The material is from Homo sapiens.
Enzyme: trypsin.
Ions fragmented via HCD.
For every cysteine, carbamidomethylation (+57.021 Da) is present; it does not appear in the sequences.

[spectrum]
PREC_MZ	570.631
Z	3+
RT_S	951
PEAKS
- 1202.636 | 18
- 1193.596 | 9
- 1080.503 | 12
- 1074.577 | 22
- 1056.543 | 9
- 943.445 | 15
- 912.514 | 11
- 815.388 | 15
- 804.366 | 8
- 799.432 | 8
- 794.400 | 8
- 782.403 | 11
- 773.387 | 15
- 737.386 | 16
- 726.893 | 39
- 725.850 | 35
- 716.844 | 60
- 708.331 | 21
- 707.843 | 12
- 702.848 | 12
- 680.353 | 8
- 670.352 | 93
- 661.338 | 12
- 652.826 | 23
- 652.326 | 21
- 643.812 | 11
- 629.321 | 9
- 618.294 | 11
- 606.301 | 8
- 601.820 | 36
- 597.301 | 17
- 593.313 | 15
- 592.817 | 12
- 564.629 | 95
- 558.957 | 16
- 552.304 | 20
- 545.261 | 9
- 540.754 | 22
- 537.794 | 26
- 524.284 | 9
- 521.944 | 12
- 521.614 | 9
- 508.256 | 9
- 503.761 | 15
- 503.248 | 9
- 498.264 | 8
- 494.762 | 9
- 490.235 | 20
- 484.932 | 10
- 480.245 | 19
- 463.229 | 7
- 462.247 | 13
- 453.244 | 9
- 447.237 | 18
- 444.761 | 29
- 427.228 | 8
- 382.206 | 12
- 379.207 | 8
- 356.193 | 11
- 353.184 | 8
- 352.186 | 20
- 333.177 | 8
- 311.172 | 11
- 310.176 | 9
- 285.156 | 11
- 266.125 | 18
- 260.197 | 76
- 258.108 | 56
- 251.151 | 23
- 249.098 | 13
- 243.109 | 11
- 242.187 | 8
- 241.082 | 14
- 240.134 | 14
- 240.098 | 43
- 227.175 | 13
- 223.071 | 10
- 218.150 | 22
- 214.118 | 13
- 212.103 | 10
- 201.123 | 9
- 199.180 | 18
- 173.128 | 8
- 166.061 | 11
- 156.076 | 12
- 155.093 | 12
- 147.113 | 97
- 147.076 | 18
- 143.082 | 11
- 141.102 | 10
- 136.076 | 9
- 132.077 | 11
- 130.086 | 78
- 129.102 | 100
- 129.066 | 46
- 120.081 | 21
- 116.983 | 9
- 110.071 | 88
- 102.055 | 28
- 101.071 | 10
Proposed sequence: EQIHQGEERLTELK
Posterior probability: 99%
PTMs: none
Formula: C72H120N22O26
Monoisotopic mass: 1708.8744 Da
Bonds covered: 7 of 13
Protein: Structural maintenance of chromosomes protein 6 (SMC6, Q96SB8)
Protein positions: 235-248
Species: Homo sapiens
Peak identities: 101.071 -> immonium Q, 102.055 -> a1, 110.071 -> immonium H, 129.102 -> y1-H2O, 130.086 -> y1-NH3, 147.113 -> y1, 240.098 -> b2-H2O, 241.082 -> b2-NH3, 242.187 -> y2-H2O, 251.151 -> int IH, 258.108 -> b2, 260.197 -> y2, 266.125 -> int HQ, 353.184 -> b3-H2O, 379.207 -> int QIH, 444.761 -> y7 2+, 447.237 -> y11 3+, 484.932 -> y12 3+, 490.235 -> b4-H2O, 508.256 -> b4, 537.794 -> y9 2+, 545.261 -> b9-H2O 2+, 564.629 -> parent-H2O 3+, 592.817 -> y10-H2O 2+, 593.313 -> y10-NH3 2+, 601.820 -> y10 2+, 618.294 -> b5-H2O, 652.326 -> b11-H2O 2+, 652.826 -> b11-H2O 2+ isotope, 670.352 -> y11 2+, 716.844 -> b12-H2O 2+, 725.850 -> b12 2+, 726.893 -> y12 2+, 773.387 -> b13-H2O 2+, 804.366 -> b7-H2O, 1074.577 -> y9, 1202.636 -> y10